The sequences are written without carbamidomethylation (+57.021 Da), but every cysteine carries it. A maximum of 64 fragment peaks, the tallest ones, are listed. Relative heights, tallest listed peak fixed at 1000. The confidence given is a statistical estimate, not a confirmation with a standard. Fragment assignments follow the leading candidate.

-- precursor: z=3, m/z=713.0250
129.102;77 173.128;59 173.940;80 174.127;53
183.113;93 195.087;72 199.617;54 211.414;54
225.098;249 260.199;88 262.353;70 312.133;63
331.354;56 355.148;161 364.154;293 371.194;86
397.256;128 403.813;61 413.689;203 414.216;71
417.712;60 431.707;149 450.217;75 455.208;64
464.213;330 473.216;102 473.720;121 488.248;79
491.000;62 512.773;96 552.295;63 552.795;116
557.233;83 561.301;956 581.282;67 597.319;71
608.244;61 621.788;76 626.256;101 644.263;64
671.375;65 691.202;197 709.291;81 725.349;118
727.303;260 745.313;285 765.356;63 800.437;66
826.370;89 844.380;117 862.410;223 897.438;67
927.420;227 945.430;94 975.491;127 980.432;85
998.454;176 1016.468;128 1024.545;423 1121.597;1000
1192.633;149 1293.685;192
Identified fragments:
260.199 y2
397.256 y3
671.375 y5
1024.545 y8
512.773 y8^2
1121.597 y9
561.301 y9^2
1192.633 y10
1293.685 y11
225.098 b2
312.133 b3
557.233 b6
644.263 b7
745.313 b8
844.380 b9
945.430 b10
473.216 b10^2
1016.468 b11
129.102 y1-H2O
552.795 y9-NH3^2
626.256 b7-H2O
727.303 b8-H2O
364.154 b8-H2O^2
826.370 b9-H2O
413.689 b9-H2O^2
927.420 b10-H2O
464.213 b10-H2O^2
998.454 b11-H2O
725.349 internal-PPQQHH
765.356 internal-PQQHHH
473.720 b10^2 13C
Match: HSSSASSTVTAPPQQHHHLK [99%]
PTMs: none
Monoisotopic mass: 2136.0461 Da
Error: +3.3 ppm
Bonds covered: 12 of 19
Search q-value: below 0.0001
Observed mass: 2136.053 Da
Order not fixed by the main ion series: H1-S2, S4-S6, P13-Q15, L19-K20

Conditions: The sample was sourced from Trichoplusia ni. The sample: strain: High Five cells; material: purified recombinant human UBR4/KCMF1/CALM1 complex with copurified insect proteins; extract: HisTrap affinity and size-exclusion purification. Protease for the digest: trypsin. Run on Orbitrap Exploris 480, fragmented with HCD.